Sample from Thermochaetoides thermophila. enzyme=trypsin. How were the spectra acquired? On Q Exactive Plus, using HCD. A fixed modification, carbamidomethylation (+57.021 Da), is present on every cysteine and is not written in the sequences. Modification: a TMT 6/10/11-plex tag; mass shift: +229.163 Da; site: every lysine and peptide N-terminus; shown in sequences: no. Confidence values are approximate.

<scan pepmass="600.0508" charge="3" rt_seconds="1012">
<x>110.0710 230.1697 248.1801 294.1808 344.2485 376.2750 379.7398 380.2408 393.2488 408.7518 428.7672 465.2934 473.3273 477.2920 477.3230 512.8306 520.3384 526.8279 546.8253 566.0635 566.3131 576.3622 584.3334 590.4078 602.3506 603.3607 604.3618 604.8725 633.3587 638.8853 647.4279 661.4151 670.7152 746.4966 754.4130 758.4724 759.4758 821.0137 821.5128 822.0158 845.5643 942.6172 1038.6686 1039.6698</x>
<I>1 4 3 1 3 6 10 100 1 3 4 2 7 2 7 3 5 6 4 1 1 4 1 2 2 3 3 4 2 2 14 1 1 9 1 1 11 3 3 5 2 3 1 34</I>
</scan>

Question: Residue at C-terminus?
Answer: K, that is, lysine.

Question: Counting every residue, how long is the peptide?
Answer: 11 residues long.

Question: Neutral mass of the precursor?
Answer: Take the m/z, subtract 1.00728, multiply what remains by 3, and you get 1797.131 Da.

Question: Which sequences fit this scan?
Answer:
1. KGDPPVVGITK, probability 99%

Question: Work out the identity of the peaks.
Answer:
y_1 376.2750
y_2 477.3230
y_3 590.4078
y_4 647.4279
y_5 746.4966
y_6 845.5643
y_7 942.6172
y_8 1039.6698
y_8++ 520.3384
b_3 759.4758
b_3++ 380.2408
b_4++ 428.7672
b_5++ 477.2920
b_6++ 526.8279
b_7++ 576.3622
b_8++ 604.8725
b_9++ 661.4151
PPV internal 294.1808
PPVV internal 393.2488
whole tag 230.1697

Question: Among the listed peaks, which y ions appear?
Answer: y1, y2, y3, y4, y5, y6, y7 and y8.

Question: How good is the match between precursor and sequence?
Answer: Calc. m/z 600.0517, error -1.5 ppm.